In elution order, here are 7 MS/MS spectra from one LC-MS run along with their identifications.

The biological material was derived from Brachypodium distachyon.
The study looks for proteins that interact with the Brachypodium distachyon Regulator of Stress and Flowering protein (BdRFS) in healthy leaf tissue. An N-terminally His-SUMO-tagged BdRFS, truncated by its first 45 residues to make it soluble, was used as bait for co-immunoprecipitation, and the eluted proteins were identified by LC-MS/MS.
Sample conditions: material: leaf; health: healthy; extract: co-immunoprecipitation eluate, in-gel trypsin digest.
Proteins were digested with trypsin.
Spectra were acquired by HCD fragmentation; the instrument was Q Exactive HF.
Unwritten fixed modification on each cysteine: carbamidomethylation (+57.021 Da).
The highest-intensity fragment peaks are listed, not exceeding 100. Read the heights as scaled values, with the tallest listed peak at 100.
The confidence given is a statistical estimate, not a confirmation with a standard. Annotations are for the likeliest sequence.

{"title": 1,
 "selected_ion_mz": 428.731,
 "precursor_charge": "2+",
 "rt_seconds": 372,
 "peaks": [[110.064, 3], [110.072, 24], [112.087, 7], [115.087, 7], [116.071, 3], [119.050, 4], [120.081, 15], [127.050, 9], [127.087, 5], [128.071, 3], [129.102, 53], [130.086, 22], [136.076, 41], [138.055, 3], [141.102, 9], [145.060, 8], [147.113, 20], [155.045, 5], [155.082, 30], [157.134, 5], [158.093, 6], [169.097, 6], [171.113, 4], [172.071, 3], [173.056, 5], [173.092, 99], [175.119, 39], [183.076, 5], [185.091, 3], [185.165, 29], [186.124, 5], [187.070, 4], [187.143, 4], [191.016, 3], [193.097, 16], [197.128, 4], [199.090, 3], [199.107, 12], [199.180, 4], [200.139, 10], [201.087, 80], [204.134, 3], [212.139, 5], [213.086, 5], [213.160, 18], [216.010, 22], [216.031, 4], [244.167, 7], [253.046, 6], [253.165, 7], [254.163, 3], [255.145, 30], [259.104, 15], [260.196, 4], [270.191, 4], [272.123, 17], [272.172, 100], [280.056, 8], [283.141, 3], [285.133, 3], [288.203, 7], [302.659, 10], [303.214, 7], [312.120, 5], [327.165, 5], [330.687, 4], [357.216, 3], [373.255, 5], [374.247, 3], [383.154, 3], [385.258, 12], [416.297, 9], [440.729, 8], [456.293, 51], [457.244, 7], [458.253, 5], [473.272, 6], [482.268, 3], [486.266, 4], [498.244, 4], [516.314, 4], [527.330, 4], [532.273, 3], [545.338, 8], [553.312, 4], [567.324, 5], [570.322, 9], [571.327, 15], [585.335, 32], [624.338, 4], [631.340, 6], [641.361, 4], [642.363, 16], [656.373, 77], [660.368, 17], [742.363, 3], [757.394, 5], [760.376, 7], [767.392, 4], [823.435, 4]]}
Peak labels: 175.12 y1+ +R; 272.17 y2+ +P; 385.26 y3+ +L; 456.29 y4+ +A; 585.34 y5+ +E; 656.37 y6+ +A; 201.09 b2+ +AE; 272.12 b3+ +A; 158.09 y1-NH3+; 254.16 y2-H2O+; 255.15 y2-NH3+; 567.32 y5-H2O+; 183.08 b2-H2O+; 383.15 b4-H2O+; 173.09 a2+; 112.09 Imm-R-NH3
Suggested sequence: AEAEALPR (0.99)
Elemental formula: C36H61N11O13
Monoisotopic mass: 855.4450 Da
Backbone bonds with an ion: 6 of 7
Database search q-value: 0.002
Protein match: sulfate adenylyltransferase (BRADI_5g01950v3, I1IVU3)
Protein's organism: Brachypodium distachyon
Stretches of unproven order: A1-E2
Probable co-eluting peptide: NGNDGYDEIRK (3+, m/z 427.53): 147.11 y1+; 172.07 b2+; 303.21 y2+; 416.30 y3+; 545.34 y4+; 660.37 y5+; 823.44 y6+

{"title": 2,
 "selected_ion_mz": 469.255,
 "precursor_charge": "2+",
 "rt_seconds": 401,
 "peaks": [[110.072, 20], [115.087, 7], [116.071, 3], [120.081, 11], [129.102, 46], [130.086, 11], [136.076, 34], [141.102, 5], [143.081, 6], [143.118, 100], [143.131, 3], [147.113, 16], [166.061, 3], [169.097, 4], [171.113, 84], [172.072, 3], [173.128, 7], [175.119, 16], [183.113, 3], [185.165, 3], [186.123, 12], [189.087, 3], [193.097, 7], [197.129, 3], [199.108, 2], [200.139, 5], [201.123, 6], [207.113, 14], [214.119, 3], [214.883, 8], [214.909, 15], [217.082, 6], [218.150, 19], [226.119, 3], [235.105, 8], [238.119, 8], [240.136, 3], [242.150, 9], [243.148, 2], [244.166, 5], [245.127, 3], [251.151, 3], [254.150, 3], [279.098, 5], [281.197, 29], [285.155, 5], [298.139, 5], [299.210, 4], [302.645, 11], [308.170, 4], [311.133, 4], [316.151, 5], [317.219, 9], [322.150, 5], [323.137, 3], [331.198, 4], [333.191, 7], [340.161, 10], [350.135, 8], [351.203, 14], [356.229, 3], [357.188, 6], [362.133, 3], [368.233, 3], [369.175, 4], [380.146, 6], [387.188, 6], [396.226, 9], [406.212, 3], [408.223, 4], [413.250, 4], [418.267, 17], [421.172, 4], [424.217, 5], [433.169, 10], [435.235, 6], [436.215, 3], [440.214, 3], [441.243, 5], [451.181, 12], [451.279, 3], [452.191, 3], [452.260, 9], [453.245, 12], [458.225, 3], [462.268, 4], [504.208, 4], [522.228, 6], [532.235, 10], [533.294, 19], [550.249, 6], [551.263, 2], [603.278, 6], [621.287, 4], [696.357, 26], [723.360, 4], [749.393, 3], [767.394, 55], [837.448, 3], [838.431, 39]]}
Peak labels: 147.11 y1+ +K; 218.15 y2+ +A; 317.22 y3+ +V; 418.27 y4+ +T; 533.29 y5+ +D; 696.36 y6+ +Y; 767.39 y7+ +A; 838.43 y8+ +A; 171.11 b2+ +VA; 242.15 b3+ +A; 621.29 b6+ +YDT; 129.10 y1-H2O+; 130.09 y1-NH3+; 200.14 y2-H2O+; 201.12 y2-NH3+; 299.21 y3-H2O+; 603.28 b6-H2O+; 143.12 a2+; 115.09 int. AA-CO; 143.08 int. AA; 189.09 int. DT-CO; 217.08 int. DT; 279.10 int. YD; 298.14 int. DTV-H2O; 316.15 int. DTV; 350.14 int. AYD; 362.13 int. YDT-H2O; 380.15 int. YDT; 387.19 int. DTVA; 421.17 int. AAYD; 451.18 int. AYDT; 136.08 Imm-Y
Suggested sequence: VAAYDTVAK (0.99)
Elemental formula: C42H68N10O14
Monoisotopic mass: 936.4916 Da
Backbone bonds with an ion: 8 of 8
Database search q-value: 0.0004
Protein match: sulfate adenylyltransferase (BRADI_5g01950v3, I1IVU3)
Protein's organism: Brachypodium distachyon
Stretches of unproven order: none

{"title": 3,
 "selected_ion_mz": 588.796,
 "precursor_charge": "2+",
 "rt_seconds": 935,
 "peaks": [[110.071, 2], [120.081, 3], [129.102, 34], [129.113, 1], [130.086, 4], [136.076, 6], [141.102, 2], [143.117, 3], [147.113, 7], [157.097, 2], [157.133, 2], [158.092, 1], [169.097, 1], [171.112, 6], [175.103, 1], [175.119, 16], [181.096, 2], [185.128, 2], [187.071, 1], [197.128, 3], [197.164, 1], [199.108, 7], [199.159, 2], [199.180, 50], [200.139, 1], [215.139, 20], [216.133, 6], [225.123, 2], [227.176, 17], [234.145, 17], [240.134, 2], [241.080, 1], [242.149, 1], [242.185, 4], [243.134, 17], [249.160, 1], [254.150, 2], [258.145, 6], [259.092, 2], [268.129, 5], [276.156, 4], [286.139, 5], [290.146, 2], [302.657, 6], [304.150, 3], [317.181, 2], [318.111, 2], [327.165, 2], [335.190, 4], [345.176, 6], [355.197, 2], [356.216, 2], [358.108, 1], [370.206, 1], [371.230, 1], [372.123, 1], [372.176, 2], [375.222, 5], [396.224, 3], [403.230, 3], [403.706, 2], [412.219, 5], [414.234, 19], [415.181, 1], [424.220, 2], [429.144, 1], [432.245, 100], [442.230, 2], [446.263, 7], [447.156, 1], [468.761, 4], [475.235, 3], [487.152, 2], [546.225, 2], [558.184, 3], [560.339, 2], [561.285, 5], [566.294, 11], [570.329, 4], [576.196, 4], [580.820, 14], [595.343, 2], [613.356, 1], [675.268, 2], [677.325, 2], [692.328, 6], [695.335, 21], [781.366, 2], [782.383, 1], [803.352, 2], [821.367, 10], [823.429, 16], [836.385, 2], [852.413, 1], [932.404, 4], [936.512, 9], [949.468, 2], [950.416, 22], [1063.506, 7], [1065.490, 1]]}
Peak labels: 147.11 y1+ +K; 276.16 y2+ +E; 375.22 y3+ +V; 446.26 y4+ +A; 561.29 y5+ +D; 692.33 y6+ +M; 821.37 y7+ +E; 950.42 y8+ +E; 1063.51 y9+ +L; 227.18 b2+ +IL; 356.22 b3+ +E; 129.10 y1-H2O+; 130.09 y1-NH3+; 258.15 y2-H2O+; 803.35 y7-H2O+; 932.40 y8-H2O+; 199.18 a2+; 286.14 int. DAV; 318.11 int. MDA; 372.18 int. LEE; 415.18 int. DAVE; 447.16 int. EMDA
Suggested sequence: ILEEMDAVEK (0.99)
Elemental formula: C50H85N11O19S
Monoisotopic mass: 1175.5744 Da
Backbone bonds with an ion: 9 of 9
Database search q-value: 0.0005
Protein match: Photosystem II repair protein PSB27-H1, chloroplastic (LOC100827920, I1H5S8)
Protein's organism: Brachypodium distachyon
Stretches of unproven order: none

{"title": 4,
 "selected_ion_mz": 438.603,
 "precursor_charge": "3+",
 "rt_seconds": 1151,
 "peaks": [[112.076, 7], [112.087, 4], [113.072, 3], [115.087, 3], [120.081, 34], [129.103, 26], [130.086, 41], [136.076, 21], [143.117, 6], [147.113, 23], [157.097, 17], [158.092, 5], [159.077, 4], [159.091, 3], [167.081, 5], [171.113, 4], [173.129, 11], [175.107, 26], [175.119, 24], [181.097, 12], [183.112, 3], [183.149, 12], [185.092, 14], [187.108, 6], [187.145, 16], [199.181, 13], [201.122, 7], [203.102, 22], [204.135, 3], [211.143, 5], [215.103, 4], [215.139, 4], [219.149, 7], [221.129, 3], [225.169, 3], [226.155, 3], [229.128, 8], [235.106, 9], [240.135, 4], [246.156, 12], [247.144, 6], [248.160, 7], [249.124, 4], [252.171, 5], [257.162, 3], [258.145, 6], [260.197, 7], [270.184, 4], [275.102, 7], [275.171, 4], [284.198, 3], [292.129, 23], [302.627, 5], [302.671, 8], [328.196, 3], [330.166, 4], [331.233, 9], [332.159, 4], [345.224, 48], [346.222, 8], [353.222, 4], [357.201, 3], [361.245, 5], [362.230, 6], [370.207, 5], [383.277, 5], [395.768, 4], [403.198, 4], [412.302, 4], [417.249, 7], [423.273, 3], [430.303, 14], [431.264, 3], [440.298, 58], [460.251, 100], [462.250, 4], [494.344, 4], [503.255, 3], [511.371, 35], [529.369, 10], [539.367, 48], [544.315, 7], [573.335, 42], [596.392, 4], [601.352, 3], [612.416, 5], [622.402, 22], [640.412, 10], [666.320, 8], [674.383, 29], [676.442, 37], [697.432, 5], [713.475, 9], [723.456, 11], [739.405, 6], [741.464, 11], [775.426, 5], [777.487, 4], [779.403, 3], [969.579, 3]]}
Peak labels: 175.12 y1+ +R; 246.16 y2+ +A; 345.22 y3+ +V; 460.25 y4+ +D; 573.34 y5+ +L; 674.38 y6+ +T; 775.43 y7+ +T; 383.28 b3+ +RLL; 440.30 b4+ +G; 539.37 b5+ +V; 270.18 b5++; 640.41 b6+ +T; 741.46 b7+ +T; 969.58 b9+ +LD; 158.09 y1-NH3+; 229.13 y2-NH3+; 328.20 y3-NH3+; 423.27 b4-NH3+; 622.40 b6-H2O+; 723.46 b7-H2O+; 362.23 b7-H2O++; 412.30 a4+; 511.37 a5+; 612.42 a6+; 240.14 int. GVT-H2O; 258.15 int. GVT; 284.20 int. LLG; 330.17 int. TLD; 112.09 Imm-R-NH3
Suggested sequence: RLLGVTTLDVAR (0.99)
Elemental formula: C57H104N18O17
Monoisotopic mass: 1312.7827 Da
Backbone bonds with an ion: 9 of 11
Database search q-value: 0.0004
Protein match: Malate dehydrogenase (LOC100841882, A0A0Q3GPP4)
Protein's organism: Brachypodium distachyon
Stretches of unproven order: R1-L3

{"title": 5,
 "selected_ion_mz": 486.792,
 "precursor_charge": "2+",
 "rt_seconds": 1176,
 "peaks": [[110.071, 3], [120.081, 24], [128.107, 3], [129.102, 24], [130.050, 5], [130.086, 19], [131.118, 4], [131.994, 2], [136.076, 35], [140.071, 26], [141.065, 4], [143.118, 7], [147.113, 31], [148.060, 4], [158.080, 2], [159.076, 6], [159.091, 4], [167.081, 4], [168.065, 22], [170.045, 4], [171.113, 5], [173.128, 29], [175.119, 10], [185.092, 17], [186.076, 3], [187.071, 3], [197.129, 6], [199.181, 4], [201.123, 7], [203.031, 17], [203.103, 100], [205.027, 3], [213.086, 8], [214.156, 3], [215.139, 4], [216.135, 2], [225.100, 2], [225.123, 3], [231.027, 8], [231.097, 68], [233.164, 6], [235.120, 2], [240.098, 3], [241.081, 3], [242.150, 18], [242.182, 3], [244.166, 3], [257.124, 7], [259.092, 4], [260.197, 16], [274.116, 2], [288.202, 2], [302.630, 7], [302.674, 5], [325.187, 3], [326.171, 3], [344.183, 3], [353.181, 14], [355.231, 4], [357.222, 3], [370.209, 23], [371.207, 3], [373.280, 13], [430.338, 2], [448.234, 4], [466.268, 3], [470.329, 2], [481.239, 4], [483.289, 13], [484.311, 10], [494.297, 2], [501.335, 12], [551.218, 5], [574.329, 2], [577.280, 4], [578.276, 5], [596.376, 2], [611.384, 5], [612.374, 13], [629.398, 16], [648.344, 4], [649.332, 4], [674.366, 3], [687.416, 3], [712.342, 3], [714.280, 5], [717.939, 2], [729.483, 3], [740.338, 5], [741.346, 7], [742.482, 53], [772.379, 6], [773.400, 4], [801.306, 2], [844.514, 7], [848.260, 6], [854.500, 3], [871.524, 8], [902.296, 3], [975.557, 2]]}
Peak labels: 147.11 y1+ +K; 260.20 y2+ +L; 373.28 y3+ +L; 501.34 y4+ +Q; 629.40 y5+ +Q; 742.48 y6+ +L; 871.52 y7+ +E; 231.10 b2+ +TE; 344.18 b3+ +L; 129.10 y1-H2O+; 130.09 y1-NH3+; 484.31 y4-NH3+; 612.37 y5-NH3+; 854.50 y7-NH3+; 213.09 b2-H2O+; 326.17 b3-H2O+; 203.10 a2+; 214.16 int. LQ-CO; 242.15 int. LQ; 257.12 int. QQ; 355.23 int. QLL; 370.21 int. LQQ; 483.29 int. LQQL
Suggested sequence: TELQQLLK (0.99)
Elemental formula: C43H77N11O14
Monoisotopic mass: 971.5651 Da
Backbone bonds with an ion: 7 of 7
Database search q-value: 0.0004
Stretches of unproven order: none

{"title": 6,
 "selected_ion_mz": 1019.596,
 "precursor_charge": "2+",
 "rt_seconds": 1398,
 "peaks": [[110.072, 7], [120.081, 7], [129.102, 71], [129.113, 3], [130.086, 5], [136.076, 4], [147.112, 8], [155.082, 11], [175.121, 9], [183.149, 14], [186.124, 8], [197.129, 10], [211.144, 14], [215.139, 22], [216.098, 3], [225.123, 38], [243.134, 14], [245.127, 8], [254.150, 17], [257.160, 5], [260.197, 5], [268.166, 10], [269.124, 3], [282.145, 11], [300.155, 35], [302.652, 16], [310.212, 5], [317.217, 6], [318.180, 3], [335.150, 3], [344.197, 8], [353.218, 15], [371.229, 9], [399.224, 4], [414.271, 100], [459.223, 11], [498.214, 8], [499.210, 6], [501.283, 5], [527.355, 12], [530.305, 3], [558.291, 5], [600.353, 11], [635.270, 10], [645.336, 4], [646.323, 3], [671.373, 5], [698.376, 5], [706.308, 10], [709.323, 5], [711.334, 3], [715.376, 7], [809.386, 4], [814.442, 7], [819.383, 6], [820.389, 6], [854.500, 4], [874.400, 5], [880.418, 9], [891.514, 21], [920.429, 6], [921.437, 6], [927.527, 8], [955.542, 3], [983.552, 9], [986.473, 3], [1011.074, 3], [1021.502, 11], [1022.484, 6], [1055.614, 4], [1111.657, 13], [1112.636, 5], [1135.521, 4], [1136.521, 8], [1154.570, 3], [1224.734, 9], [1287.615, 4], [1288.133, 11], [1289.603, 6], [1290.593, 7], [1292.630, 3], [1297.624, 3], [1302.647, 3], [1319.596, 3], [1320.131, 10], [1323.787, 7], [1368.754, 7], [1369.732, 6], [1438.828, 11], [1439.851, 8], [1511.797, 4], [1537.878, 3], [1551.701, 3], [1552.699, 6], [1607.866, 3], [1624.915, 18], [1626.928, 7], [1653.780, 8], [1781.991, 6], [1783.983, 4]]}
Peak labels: 147.11 y1+ +K; 260.20 y2+ +I; 317.22 y3+ +G; 414.27 y4+ +P; 527.36 y5+ +L; 854.50 y8+ +NNV; 983.55 y9+ +E; 1111.66 y10+ +K; 1224.73 y11+ +L; 1323.79 y12+ +V; 1438.83 y13+ +D; 1537.88 y14+ +V; 1781.99 y16+ +PF; 891.51 y16++; 955.54 y17++ +K; 257.16 b3+ +AGK; 501.28 b5+ +PF; 600.35 b6+ +V; 715.38 b7+ +D; 814.44 b8+ +V; 927.53 b9+ +L; 1055.61 b10+ +K; 1511.80 b14+; 1624.92 b15+ +L; 129.10 y1-H2O+; 130.09 y1-NH3+; 698.38 b13-NH3++; 1607.87 b15-NH3+; 1011.07 precursor-NH3++; 268.17 int. LPG; 310.21 int. VLP; 344.20 int. PFV; 353.22 int. LKE-H2O; 371.23 int. LKE; 459.22 int. PFVD; 558.29 int. PFVDV; 671.37 int. PFVDVL; 120.08 Imm-F
Suggested sequence: AGKPFVDVLKENNVLPGIK (0.99)
Elemental formula: C94H156N24O26
Monoisotopic mass: 2037.1623 Da
Backbone bonds with an ion: 14 of 18
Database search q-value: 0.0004
Protein match: Fructose-bisphosphate aldolase (LOC100825584, I1HUD0)
Protein's organism: Brachypodium distachyon
Stretches of unproven order: A1-G2, P4-F5, N12-V14

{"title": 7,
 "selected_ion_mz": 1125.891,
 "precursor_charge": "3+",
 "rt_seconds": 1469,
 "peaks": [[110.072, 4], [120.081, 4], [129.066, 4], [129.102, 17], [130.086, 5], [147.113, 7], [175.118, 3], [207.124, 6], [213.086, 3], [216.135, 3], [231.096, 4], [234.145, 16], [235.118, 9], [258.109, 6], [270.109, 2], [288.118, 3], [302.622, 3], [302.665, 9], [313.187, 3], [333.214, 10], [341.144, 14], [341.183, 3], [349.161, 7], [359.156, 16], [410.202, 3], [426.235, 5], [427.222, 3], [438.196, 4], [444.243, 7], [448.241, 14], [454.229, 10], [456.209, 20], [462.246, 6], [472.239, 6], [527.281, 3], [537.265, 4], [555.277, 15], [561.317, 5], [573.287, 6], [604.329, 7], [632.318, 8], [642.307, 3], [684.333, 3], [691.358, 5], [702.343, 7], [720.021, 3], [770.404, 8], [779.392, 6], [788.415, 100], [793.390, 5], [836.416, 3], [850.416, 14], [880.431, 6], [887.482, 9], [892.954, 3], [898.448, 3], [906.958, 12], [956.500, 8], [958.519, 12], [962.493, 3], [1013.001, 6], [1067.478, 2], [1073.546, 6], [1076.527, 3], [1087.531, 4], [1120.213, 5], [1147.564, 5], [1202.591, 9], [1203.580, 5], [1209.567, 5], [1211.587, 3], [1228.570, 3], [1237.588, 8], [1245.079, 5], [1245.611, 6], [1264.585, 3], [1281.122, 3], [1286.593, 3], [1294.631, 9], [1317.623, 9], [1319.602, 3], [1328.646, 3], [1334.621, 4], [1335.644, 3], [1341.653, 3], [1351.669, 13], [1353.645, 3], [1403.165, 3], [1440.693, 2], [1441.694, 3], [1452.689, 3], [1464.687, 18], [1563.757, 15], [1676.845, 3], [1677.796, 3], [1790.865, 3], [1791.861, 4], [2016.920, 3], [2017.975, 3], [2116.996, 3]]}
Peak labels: 147.11 y1+ +K; 234.15 y2+ +S; 333.21 y3+ +V; 448.24 y4+ +D; 604.33 y6+ +GV; 302.67 y6++; 691.36 y7+ +S; 788.42 y8+ +P; 887.48 y9+ +V; 444.24 y9++; 958.52 y10+ +A; 1073.55 y11+ +D; 1202.59 y12+ +E; 1317.62 y13+ +D; 1464.69 y14+ +F; 1563.76 y15+ +V; 1676.85 y16+ +I; 1790.87 y17+ +N; 1013.00 y19++ +PH; 1264.59 y24++; 1328.65 y25++ +K; 1452.69 y27++ +TF; 129.07 b2+ +AG; 258.11 b3+ +E; 359.16 b4+ +T; 472.24 b5+ +I; 573.29 b6+ +T; 962.49 b9+ +FKN; 1076.53 b10+ +N; 1147.56 b11+ +A; 1351.67 b13+ +GF; 793.39 b15++ +PH; 850.42 b16++ +N; 906.96 b17++ +I; 956.50 b18++ +V; 1087.53 b20++ +FD; 1209.57 b22++ +ED; 1245.08 b23++ +A; 1294.63 b24++ +V; 129.10 y1-H2O+; 130.09 y1-NH3+; 216.14 y2-H2O+; 770.40 y8-H2O+; 341.14 b4-H2O+; 454.23 b5-H2O+; 555.28 b6-H2O+; 702.34 b7-H2O+; 1334.62 b13-NH3+; 898.45 b17-NH3++; 1120.21 precursor-NH3+++; 207.12 int. PH-CO; 213.09 int. ET-H2O; 231.10 int. ET; 235.12 int. PH; 270.11 int. GET-H2O; 288.12 int. GET; 341.18 int. VPSG; 349.16 int. PHN; 456.21 int. PSGVD; 462.25 int. PHNI; 561.32 int. PHNIV; 110.07 Imm-H; 120.08 Imm-F; 1791.86 y17+ isotope
Suggested sequence: AGETITFKNNAGFPHNIVFDEDAVPSGVDVSK (0.99)
Elemental formula: C150H227N39O50
Monoisotopic mass: 3374.6419 Da
Backbone bonds with an ion: 27 of 31
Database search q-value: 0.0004
Protein match: Plastocyanin (LOC100827604, I1H252)
Protein's organism: Brachypodium distachyon
Stretches of unproven order: A1-G2, G12-F13, P14-H15, G27-V28